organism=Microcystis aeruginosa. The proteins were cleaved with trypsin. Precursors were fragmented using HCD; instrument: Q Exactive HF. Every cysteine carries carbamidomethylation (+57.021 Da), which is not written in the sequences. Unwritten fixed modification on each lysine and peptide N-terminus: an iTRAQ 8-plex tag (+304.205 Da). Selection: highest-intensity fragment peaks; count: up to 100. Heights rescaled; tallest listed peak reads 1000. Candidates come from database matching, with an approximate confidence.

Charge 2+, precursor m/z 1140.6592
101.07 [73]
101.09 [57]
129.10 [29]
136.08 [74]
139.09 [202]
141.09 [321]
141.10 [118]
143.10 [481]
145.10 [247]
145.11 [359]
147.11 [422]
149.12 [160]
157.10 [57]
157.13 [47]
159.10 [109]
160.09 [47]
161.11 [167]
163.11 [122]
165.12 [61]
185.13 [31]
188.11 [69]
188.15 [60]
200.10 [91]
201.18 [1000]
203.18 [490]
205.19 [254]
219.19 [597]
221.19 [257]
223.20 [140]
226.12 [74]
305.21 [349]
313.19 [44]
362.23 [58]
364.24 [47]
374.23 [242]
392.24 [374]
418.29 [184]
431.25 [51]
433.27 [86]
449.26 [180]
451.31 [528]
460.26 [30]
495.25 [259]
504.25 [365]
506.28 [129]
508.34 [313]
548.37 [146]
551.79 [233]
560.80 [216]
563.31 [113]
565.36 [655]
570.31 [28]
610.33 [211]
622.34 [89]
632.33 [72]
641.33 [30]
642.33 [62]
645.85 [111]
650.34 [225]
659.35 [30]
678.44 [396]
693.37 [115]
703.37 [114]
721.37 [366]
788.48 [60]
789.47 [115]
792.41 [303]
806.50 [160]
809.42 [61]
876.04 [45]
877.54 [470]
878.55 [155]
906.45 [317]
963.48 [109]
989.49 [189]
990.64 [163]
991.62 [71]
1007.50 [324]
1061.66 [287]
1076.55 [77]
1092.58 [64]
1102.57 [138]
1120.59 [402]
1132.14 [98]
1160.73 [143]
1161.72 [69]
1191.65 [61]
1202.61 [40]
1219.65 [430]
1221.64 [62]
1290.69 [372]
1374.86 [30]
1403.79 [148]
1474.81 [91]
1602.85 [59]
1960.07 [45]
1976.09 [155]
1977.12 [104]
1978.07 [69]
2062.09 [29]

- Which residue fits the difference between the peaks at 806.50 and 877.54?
  The spacing of 71.04 matches alanine (A), whose residue mass is 71.04.

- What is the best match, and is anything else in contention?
  SGGGSAANTLVAIAQLGGK (very strong, 99%)

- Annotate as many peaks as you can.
  101.07 -> imm. Q, 157.13 -> int(AI-CO), 185.13 -> int(AI), 200.10 -> int(AQ), 305.21 -> tag ion, 313.19 -> int(IAQ), 364.24 -> a1, 392.24 -> b1, 431.25 -> b2-H2O, 449.26 -> b2, 451.31 -> y1, 506.28 -> b3, 508.34 -> y2, 563.31 -> b4, 565.36 -> y3, 622.34 -> a5, 632.33 -> b5-H2O, 650.34 -> b5, 678.44 -> y4, 703.37 -> b6-H2O, 721.37 -> b6, 789.47 -> y5-NH3, 792.41 -> b7, 806.50 -> y5, 877.54 -> y6, 906.45 -> b8, 989.49 -> b9-H2O, 1007.50 -> b9, 1061.66 -> y8, 1092.58 -> a10, 1102.57 -> b10-H2O, 1120.59 -> b10, 1132.14 -> prec-NH3(2+), 1160.73 -> y9, 1191.65 -> a11, 1219.65 -> b11, 1290.69 -> b12, 1374.86 -> y11, 1403.79 -> b13, 1474.81 -> b14, 1602.85 -> b15